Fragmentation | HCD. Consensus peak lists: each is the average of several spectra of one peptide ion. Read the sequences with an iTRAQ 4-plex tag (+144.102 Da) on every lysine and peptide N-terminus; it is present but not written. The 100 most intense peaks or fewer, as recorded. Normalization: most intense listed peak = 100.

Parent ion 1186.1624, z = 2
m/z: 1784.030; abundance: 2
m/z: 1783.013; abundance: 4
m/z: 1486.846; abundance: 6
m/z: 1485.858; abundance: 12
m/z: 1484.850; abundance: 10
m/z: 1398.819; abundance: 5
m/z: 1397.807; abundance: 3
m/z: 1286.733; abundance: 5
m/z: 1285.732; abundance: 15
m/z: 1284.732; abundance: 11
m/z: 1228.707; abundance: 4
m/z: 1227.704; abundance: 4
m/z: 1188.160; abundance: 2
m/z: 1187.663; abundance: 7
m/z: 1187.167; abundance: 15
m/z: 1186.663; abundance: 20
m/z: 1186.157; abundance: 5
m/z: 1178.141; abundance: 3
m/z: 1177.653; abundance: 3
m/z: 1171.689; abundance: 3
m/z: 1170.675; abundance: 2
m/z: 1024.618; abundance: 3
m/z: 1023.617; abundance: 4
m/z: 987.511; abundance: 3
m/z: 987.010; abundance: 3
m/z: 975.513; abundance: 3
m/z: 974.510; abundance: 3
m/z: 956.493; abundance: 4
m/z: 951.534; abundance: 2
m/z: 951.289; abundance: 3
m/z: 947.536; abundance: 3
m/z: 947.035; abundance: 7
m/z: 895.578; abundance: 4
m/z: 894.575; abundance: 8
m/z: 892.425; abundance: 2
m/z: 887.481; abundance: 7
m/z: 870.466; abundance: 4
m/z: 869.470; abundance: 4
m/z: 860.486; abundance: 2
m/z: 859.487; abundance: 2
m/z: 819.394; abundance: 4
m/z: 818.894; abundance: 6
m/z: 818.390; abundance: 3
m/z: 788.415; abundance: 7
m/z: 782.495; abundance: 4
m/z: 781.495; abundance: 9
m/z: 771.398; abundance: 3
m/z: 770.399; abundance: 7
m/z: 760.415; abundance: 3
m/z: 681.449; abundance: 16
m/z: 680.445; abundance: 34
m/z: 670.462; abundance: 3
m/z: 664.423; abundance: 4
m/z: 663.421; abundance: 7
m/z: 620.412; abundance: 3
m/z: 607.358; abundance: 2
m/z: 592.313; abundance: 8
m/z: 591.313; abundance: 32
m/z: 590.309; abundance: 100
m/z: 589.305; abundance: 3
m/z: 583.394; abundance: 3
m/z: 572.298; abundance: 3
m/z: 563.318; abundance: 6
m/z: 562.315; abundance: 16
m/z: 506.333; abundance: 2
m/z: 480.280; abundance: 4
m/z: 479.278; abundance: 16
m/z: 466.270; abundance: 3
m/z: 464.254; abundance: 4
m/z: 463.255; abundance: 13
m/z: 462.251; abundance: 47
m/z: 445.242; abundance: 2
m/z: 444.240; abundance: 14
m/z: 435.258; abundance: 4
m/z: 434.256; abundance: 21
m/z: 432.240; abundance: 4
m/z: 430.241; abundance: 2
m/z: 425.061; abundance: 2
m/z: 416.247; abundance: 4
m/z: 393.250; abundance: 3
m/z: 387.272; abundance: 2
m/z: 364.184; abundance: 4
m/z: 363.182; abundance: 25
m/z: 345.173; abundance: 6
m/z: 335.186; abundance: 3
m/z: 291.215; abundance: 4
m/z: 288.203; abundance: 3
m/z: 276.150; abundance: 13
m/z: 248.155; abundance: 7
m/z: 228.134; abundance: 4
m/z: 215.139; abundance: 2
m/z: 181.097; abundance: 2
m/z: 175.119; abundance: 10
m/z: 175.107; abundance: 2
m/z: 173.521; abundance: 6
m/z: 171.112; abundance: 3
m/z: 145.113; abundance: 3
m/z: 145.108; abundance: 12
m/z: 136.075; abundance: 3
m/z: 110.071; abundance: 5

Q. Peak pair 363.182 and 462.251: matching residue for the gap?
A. Gap: 99.069 | Match: valine (V) | Residue mass: 99.068

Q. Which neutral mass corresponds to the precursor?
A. 2370.310 Da; that is (m/z − 1.00728) times 2.

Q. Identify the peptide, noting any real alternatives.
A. {"MSVQPTVSLGGFEITPPVVLR": 0.99}

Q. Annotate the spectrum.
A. 590.309 (b4+) | 462.251 (b3+) | 680.445 (y6+) | 591.313 (b4+ iso1) | 363.182 (b2+) | 434.256 (a3+) | 562.315 (a4+) | 681.449 (y6+ iso1) | 1285.732 (y12+ iso1) | 444.240 (b3-H2O+) | 463.255 (b3+ iso1) | 276.150 (b1+) | 145.108 (cleaved tag) | 1485.858 (y14+ iso1) | 1284.732 (y12+) | 175.119 (y1+) | 1484.850 (y14+) | 781.495 (y7+) | 592.313 (b4+ iso2) | 894.575 (y8+) | 770.399 (b6-H2O+) | 663.421 (y6-NH3+) | 947.035 (y18-NH3++) | 248.155 (a1+) | 887.481 (b7+) | 788.415 (b6+) | 563.318 (a4+ iso1) | 1486.846 (y14+ iso2) | 345.173 (b2-H2O+) | 1286.733 (y12+ iso2) | 1186.157 (precursor++) | 895.578 (y8+ iso1) | 956.493 (b8-H2O+) | 782.495 (y7+ iso1) | 870.466 (b7-H2O+ iso1) | 1228.707 (y11+ iso1) | 364.184 (b2+ iso1) | 869.470 (b7-H2O+) | 664.423 (y6-NH3+ iso1) | 1023.617 (y9+) | 1227.704 (y11+) | 228.134 (int VQ) | 435.258 (a3+ iso1) | 464.254 (b3+ iso2) | 393.250 (int PPVV) | 771.398 (b6-H2O+ iso1) | 572.298 (b4-H2O+) | 974.510 (b8+) | 288.203 (y2+) | 975.513 (b8+ iso1) | 583.394 (y5+) | 1178.141 (precursor-NH3++ iso1) | 1024.618 (y9+ iso1) | 171.112 (int LG) | 947.536 (y18-NH3++ iso1) | 335.186 (a2+) | 1177.653 (precursor-NH3++) | 1397.807 (y13+) | 760.415 (a6+) | 387.272 (y3+) | 506.333 (int PPVVL) | 445.242 (b3-H2O+ iso1) | 859.487 (a7+) | 860.486 (a7+ iso1) | 215.139 (int IT)

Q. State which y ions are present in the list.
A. y1, y2, y3, y5, y6, y7, y8, y9, y11, y12, y13 and y14.

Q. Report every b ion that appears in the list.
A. b1, b2, b3, b4, b6, b7 and b8.